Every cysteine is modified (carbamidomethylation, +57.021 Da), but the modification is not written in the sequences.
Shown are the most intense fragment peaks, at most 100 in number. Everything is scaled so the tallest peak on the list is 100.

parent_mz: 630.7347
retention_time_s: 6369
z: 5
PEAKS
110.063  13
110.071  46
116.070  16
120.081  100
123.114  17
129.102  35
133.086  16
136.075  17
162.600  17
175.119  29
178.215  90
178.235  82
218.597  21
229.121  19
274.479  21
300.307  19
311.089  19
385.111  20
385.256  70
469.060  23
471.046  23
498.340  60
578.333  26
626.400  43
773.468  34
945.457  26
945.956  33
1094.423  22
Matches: {"IDVHLHDALGRPHQCGTIQLDFQLPLR": "probable"}
Formula: C139H221N43O39S; Error: +0.6 ppm; Intensity explained: 51%; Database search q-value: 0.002; Source protein: Threonine--tRNA ligase, mitochondrial (TARS2, Q9BW92); Location: 540-566; Precursor neutral mass: 3148.637 Da; Order not shown by the fragments: I1-D2, V3-L5, H6-D21, P25-L26
Peaks accounted for: 120.081 (imm(F)); 385.256 (y3+); 498.340 (y4+); 110.071 (imm(H)); 626.400 (y5+); 773.468 (y6+); 945.956 (b17-NH3++); 175.119 (y1+); 578.333 (b5+); 945.457 (b17-H2O++); 229.121 (b2+)

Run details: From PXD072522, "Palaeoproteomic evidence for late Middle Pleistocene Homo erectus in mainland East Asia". Experimental condition: method: data-dependent acquisition. The proteins underwent trypsin digestion. Fragmentation = HCD.